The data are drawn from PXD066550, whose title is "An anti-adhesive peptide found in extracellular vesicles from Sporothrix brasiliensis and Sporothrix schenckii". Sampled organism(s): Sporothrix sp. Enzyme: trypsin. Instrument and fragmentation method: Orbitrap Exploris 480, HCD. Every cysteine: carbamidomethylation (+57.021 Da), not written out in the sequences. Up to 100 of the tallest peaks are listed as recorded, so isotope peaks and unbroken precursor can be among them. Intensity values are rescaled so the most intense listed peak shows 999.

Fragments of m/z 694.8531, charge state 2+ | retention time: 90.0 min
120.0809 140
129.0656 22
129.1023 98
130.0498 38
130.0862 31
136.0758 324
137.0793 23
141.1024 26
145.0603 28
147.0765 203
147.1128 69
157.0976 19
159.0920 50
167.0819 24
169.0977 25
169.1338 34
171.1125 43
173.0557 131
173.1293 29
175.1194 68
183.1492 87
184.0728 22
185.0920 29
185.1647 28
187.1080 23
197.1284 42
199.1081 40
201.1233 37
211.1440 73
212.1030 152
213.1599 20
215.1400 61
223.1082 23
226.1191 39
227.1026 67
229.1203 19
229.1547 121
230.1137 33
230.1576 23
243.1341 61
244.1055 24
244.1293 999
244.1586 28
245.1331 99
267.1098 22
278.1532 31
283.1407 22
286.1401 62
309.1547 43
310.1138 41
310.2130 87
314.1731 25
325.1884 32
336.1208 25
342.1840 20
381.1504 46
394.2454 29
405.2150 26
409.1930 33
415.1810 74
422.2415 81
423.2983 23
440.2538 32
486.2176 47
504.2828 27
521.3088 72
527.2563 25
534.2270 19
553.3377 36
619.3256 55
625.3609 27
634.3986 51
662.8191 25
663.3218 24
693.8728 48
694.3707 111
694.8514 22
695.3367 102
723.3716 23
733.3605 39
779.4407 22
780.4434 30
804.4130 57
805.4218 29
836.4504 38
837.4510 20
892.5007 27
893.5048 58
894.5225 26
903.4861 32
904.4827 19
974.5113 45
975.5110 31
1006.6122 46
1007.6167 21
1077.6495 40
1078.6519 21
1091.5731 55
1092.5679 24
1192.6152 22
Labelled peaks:
  147.1128 y1
  278.1532 y2
  409.1930 y3
  619.3256 y5
  733.3605 y6
  804.4130 y7
  903.4861 y8
  974.5113 y9
  173.0557 b1
  286.1401 b2
  415.1810 b3
  486.2176 b4
  129.1023 y1-18
  130.0862 y1-17
  145.0603 a1
  694.8514 parent^2+
  805.4218 y7 M+1
  904.4827 y8 M+1
  975.5110 y9 M+1
Proposed peptide: (carb)-ELEAVANPIMMK
Confidence in the match: low, 40%
Measured neutral mass: 1387.692 Da